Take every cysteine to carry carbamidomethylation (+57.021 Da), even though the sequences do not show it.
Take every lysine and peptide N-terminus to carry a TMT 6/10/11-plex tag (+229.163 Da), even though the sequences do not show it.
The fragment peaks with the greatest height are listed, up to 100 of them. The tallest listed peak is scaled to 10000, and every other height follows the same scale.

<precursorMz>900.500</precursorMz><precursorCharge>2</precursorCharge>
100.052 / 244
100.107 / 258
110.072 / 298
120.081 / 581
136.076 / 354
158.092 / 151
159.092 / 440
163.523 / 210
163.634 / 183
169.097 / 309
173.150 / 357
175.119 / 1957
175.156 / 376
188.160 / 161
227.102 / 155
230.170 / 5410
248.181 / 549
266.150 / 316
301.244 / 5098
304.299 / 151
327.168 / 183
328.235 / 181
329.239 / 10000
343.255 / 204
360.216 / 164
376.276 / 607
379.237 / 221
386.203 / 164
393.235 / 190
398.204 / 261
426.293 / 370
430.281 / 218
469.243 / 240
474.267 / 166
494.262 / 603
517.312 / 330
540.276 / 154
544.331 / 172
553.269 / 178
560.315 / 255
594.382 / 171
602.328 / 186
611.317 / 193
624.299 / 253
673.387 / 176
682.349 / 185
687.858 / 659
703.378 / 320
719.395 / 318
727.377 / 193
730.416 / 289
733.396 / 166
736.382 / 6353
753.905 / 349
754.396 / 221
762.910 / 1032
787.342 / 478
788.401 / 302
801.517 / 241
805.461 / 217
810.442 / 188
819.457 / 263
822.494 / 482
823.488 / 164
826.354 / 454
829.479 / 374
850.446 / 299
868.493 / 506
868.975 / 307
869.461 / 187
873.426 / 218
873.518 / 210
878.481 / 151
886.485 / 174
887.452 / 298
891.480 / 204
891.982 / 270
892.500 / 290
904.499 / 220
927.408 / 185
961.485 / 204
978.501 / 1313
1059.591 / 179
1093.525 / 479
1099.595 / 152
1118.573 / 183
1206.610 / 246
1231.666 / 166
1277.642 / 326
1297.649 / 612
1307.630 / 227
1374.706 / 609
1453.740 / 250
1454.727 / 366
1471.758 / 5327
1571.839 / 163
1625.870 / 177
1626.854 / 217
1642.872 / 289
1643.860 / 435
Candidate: VPPAIN(+0.98)QFTQALDR 99%
Modifications: deamidation on N6
Chemical formula: C78[13C]4H131N20[15N]O24
Calculated mass: 1798.9780 Da
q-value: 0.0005
Stretches of unproven order: A11-D13
Assignments:
120.081,imm(F)
158.092,y1-NH3
169.097,int. PA
175.119,y1
230.170,intact tag
266.150,int. PPA
301.244,a1
329.239,b1
379.237,int. PPAI
386.203,y3-NH3
426.293,b2
474.267,y4
494.262,int. PPAIN(+0.98)
594.382,b4
602.328,y5
687.858,y12^2
703.378,y6
727.377,y13-H2O^2
736.382,y13^2
805.461,b6-NH3
822.494,b6
850.446,y7
891.982,precursor-NH3^2
961.485,y8-NH3
978.501,y8
1093.525,y9
1206.610,y10
1277.642,y11
1374.706,y12
1453.740,y13-H2O
1454.727,y13-NH3
1471.758,y13
1625.870,b13

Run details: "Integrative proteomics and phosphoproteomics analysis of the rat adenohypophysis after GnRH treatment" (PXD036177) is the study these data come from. organism=Rattus norvegicus. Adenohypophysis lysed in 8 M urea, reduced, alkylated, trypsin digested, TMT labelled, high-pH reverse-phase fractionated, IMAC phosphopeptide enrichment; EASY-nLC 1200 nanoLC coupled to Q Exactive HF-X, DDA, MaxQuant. Recorded for this sample: material: adenohypophysis; multiplexed conditions: negative control and GnRH (gonadorelin) treated. The digestion used trypsin. Peptide fragmentation: HCD.